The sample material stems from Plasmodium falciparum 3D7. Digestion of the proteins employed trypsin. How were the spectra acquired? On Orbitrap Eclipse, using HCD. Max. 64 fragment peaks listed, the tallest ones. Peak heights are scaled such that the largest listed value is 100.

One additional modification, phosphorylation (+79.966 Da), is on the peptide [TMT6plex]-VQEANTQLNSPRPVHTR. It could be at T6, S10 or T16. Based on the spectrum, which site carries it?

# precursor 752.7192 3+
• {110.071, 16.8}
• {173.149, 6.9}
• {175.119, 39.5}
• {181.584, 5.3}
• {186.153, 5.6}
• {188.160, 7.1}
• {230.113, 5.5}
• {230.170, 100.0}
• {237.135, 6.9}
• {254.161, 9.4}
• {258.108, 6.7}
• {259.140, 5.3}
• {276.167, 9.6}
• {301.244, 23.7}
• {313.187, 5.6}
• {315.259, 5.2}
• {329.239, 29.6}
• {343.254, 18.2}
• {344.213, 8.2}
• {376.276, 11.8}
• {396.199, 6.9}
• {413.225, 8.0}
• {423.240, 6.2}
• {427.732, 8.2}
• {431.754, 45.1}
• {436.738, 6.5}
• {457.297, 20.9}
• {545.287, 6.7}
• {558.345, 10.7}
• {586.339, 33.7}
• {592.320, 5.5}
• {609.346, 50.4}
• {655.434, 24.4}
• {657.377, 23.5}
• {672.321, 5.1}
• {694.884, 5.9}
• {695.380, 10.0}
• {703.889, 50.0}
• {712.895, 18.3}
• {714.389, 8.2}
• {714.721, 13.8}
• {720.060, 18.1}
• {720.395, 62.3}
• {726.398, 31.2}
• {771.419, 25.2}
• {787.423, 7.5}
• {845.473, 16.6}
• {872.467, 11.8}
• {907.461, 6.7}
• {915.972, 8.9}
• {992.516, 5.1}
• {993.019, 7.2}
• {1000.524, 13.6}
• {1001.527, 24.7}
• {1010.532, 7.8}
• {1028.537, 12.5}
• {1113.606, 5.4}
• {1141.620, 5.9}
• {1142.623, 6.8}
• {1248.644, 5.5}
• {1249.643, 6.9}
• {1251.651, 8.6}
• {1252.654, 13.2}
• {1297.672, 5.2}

It sits on S10: [TMT6plex]-VQEANTQLNS[Phospho]PRPVHTR. Fits S10, not T6: b_6 at 872.467, b_7 at 1000.524 and b_8 at 1113.606. Placement on S10 fits y_2 at 276.167, y_7++ at 431.754 and y_5 at 609.346; placement on T16 does not.

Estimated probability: 99%
Fragment assignments:
110.071 → immonium H
175.119 → y_1
230.113 → int TQ
230.170 → cleaved tag
237.135 → int VH
254.161 → int PR
258.108 → int QE
259.140 → y_2-NH3
276.167 → y_2
301.244 → a_1
329.239 → b_1
396.199 → y_3-NH3
413.225 → y_3
423.240 → y_7-NH3++
431.754 → y_7++
457.297 → b_2
558.345 → a_3
586.339 → b_3
592.320 → y_5-NH3
609.346 → y_5
657.377 → b_4
720.060 → precursor-H3PO4+++
771.419 → b_5
845.473 → y_7-NH3
872.467 → b_6
1000.524 → b_7
1113.606 → b_8